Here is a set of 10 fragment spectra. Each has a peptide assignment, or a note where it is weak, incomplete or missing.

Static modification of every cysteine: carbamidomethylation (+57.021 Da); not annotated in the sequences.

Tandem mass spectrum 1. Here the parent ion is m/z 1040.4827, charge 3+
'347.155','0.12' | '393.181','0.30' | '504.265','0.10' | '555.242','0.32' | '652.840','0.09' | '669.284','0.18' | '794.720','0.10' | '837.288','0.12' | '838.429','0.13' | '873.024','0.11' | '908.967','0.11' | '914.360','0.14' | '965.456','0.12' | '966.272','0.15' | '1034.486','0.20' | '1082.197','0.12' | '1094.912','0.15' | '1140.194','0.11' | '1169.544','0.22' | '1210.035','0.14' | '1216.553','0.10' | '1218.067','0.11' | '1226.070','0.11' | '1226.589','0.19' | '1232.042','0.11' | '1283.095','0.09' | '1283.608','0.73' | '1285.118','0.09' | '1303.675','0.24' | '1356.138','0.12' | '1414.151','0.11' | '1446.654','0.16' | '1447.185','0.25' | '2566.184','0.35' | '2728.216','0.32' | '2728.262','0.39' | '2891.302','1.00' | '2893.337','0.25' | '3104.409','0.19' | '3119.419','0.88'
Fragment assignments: 1303.68 y11, 1226.07 y21²⁺, 1283.10 y22²⁺ +N, 2728.26 y23 +Y, 2891.30 y24 +Y, 555.24 b4, 669.28 b5 +N, 914.36 b7 +NM, 1034.49 precursor-H2O³⁺, 3119.42 precursor
Candidate sequences:
1) DIYYNNMEEICGGEKPYLSPDILEEK - possible

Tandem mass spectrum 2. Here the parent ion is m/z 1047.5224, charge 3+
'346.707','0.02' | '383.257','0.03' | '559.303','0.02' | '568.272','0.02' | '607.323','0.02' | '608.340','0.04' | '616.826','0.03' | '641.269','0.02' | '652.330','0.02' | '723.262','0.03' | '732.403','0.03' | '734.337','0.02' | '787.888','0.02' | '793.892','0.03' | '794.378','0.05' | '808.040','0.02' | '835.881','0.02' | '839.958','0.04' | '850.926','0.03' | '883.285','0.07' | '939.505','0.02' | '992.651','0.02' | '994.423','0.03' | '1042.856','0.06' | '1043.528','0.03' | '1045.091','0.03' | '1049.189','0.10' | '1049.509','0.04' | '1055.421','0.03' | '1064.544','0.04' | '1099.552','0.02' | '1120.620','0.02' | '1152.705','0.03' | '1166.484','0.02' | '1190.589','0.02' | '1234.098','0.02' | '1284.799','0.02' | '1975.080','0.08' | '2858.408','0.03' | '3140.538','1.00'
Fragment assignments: 723.26 y6, 883.29 y7 +C, 1166.48 y10 +IVA, 608.34 b6, 1975.08 b20, 1120.62 b23-H2O²⁺, 3140.54 precursor
Candidate sequences:
1) SPVPARPPPAPLPANTNPTVIVACCGCGNR - possible

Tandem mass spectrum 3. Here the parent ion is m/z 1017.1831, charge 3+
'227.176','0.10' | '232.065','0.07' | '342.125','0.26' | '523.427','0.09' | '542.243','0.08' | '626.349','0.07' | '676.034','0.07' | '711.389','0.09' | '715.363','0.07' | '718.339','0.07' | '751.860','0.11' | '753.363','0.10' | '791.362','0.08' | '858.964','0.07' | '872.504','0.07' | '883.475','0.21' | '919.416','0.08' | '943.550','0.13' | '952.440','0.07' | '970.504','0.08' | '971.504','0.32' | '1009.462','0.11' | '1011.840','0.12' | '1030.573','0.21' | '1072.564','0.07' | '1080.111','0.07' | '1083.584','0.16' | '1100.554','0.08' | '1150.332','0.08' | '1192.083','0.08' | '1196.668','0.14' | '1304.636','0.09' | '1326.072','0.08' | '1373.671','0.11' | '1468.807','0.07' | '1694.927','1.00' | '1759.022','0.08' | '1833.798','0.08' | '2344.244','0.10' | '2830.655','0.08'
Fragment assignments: 711.39 y6, 883.48 y8 +TA, 970.50 y9 +S, 1083.58 y10 +L, 1196.67 y11 +I, 1304.64 b11, 1373.67 b12-H2O, 751.86 b13-H2O²⁺
Candidate sequences:
1) QYTHLAFGCILSEFWILSTASALQHR - possible

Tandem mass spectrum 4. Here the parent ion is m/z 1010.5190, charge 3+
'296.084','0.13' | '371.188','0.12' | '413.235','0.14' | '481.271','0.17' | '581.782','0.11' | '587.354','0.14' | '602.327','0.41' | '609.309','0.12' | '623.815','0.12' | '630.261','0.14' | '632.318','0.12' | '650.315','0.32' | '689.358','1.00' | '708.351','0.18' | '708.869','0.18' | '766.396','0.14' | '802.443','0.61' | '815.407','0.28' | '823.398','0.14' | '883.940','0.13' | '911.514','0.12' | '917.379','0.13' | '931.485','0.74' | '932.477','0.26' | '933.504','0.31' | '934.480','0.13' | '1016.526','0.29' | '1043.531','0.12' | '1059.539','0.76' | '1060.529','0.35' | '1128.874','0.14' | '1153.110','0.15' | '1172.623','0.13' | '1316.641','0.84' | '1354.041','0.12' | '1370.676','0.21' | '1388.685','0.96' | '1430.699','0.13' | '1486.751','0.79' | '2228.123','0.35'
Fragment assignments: 602.33 y5, 689.36 y6 +S, 802.44 y7 +L, 931.49 y8 +E, 1059.54 y9 +Q, 1172.62 y10 +L, 1430.70 y12 +EE, 1316.64 b11, 1486.75 b13 +AV, 2228.12 b19, 650.32 b11-NH3²⁺, 1370.68 b12-NH3
Candidate sequences:
1) LVEEQENKFQAAVIEELQELSNEALR - probable
Precursor mass error: -0.0 ppm; Intensity explained: 54%; Bond coverage: 9 of 25

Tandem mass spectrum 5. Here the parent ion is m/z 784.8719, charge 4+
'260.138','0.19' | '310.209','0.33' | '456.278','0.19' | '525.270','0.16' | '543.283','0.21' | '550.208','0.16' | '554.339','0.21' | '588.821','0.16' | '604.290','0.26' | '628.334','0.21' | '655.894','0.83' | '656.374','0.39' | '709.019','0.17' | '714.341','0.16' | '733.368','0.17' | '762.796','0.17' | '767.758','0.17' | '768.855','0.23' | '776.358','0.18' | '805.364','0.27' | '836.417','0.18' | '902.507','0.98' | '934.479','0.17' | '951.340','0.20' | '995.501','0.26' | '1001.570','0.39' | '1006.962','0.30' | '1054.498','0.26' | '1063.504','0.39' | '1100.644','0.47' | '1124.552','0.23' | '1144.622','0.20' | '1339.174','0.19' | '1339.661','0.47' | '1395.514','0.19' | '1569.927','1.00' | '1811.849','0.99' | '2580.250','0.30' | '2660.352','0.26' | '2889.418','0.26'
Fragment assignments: 805.36 y6, 2580.25 y23, 1339.17 y24²⁺ +P, 2889.42 y26 +PD, 1006.96 b19²⁺, 1054.50 y18-NH3²⁺, 2660.35 y24-NH3
Candidate sequences:
1) CSPDPGLTALLSDHRGATYAFTGSHYWR - possible

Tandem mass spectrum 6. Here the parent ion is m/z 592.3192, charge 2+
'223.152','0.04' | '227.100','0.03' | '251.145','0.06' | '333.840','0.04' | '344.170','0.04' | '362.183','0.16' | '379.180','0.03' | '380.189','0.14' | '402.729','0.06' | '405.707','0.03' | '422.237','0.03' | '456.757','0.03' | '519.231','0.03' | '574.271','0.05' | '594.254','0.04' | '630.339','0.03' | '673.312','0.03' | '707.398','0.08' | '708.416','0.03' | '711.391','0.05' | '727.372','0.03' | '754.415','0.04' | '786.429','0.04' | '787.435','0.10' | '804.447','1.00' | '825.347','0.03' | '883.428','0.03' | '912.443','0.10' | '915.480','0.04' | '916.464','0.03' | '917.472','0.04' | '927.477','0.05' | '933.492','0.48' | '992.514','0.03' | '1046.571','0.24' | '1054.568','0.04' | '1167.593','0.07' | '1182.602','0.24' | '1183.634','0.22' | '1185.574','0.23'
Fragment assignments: 707.40 y6, 804.45 y7 +P, 402.73 y7²⁺, 933.49 y8 +E, 1046.57 y9 +L, 251.15 b2 +HL, 380.19 b3 +E, 787.44 y7-NH3, 915.48 y8-H2O, 916.46 y8-NH3, 362.18 b3-H2O, 992.51 b9-NH3, 223.15 a2, 1183.63 precursor, 227.10 internal EP, 422.24 internal PPVQ, 630.34 internal PPVQAH
Candidate sequences:
1) HLEPPVQAHR - probable
Precursor mass error: -1.6 ppm; Intensity explained: 68%; Bond coverage: 4 of 9

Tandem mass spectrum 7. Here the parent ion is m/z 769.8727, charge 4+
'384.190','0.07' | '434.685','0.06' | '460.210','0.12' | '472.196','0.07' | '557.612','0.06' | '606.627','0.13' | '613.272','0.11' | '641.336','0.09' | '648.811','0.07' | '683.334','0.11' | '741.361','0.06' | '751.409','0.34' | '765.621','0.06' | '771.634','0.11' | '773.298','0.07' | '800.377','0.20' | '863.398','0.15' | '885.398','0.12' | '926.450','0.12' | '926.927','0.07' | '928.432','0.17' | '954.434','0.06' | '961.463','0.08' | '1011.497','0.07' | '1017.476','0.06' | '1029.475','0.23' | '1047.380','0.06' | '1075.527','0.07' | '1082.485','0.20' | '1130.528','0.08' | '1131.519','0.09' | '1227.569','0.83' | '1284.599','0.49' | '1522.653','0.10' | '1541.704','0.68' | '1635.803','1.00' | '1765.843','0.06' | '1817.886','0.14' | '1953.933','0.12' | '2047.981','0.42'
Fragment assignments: 751.41 y7, 1635.80 y15, 926.45 y17²⁺ +SE, 2047.98 y19 +PV, 683.33 y19³⁺, 800.38 b7, 928.43 b8 +Q, 1029.48 b9 +T, 1130.53 y21-NH3²⁺, 954.43 b17-H2O²⁺, 765.62 precursor-NH3⁴⁺
Candidate sequences:
1) AKEVENEQTPVSEPEEEKGSQPGPPVER - possible

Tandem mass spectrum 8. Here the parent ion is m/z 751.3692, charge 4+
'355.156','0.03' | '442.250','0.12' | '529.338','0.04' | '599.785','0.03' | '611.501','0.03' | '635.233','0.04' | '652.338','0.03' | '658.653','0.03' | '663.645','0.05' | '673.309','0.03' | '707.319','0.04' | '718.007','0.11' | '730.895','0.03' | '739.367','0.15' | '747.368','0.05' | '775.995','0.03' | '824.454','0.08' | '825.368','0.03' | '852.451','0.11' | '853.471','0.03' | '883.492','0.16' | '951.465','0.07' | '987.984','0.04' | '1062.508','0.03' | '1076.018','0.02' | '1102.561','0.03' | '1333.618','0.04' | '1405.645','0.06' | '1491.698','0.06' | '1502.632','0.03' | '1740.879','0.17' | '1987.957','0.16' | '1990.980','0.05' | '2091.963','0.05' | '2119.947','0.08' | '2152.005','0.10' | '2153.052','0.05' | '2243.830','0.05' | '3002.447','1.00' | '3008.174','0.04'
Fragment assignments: 529.34 y4, 883.49 y7 +PQE, 442.25 y7²⁺, 652.34 y11²⁺, 1740.88 y15, 1987.96 y17 +SC, 1076.02 y18²⁺ +Y, 739.37 b7, 852.45 b8 +I, 1102.56 b10 +YS, 2119.95 b19, 707.32 b19³⁺, 825.37 b22³⁺ +PQE, 1405.65 b25-H2O²⁺, 824.45 a8, 2091.96 a19, 3002.45 precursor, 355.16 internal EPQ
Candidate sequences:
1) LRPEDAGIYSCGSHRPGHEPQEIQLR - probable
Precursor mass error: -3.3 ppm; Intensity explained: 70%; Bond coverage: 8 of 25

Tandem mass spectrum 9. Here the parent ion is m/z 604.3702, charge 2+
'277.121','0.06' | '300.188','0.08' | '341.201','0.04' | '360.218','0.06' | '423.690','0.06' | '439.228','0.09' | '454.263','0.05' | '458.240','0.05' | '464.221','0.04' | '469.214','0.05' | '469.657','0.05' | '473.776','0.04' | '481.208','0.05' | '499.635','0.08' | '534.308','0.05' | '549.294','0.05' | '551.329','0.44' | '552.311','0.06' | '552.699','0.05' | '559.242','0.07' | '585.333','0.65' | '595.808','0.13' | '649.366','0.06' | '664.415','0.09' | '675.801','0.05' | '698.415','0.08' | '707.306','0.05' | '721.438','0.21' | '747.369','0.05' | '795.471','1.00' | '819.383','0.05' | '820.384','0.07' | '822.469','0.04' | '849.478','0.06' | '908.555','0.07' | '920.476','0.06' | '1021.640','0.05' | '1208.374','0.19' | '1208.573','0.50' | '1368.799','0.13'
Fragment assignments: 360.22 y3 +NVK, 585.33 y5 +PQ, 698.42 y6 +L, 795.47 y7 +P, 908.56 y8 +L, 1021.64 y9 +I, 300.19 b3 +SVI, 341.20 y6-NH3²⁺, 439.23 internal PQNV, 649.37 internal PLPQNV
Candidate sequences:
1) SVILPLPQNVK - confident
Precursor mass error: -6.4 ppm; Intensity explained: 43%; Bond coverage: 6 of 10

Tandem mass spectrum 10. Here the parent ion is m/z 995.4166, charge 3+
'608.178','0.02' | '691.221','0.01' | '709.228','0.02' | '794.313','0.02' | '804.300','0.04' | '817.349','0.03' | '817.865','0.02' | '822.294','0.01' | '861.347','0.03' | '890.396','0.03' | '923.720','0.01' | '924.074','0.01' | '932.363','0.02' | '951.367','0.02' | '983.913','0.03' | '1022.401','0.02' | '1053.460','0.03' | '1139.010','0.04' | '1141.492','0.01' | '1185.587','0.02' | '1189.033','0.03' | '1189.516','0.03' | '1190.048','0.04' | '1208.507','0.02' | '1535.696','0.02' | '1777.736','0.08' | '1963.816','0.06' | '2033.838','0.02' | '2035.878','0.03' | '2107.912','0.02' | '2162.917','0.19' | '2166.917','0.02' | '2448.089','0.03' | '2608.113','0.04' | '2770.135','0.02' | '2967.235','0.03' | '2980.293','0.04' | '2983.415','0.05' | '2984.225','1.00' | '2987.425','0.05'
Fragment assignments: 817.35 y13²⁺, 1777.74 y15 +GS, 1963.82 y16 +W, 1053.46 y18²⁺ +AA, 2162.92 y19 +G, 1189.03 y21²⁺ +TL, 2448.09 y22 +A, 2608.11 y23 +C, 608.18 b5, 709.23 b6 +T, 691.22 b6-H2O, 804.30 b7-H2O, 932.36 b9-H2O, 2984.23 precursor
Candidate sequences:
1) SECCATLGAAWGSPCERCELDAACPR - probable
Precursor mass error: +4.7 ppm; Intensity explained: 71%; Bond coverage: 9 of 25

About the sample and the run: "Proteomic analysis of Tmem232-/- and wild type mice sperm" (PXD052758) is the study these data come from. Organism of origin: Mus musculus. Peptides were produced with trypsin as the protease. Which instrument? timsTOF Pro. Processing: isotope clusters collapsed and converted to charge 1; other peaks left as measured.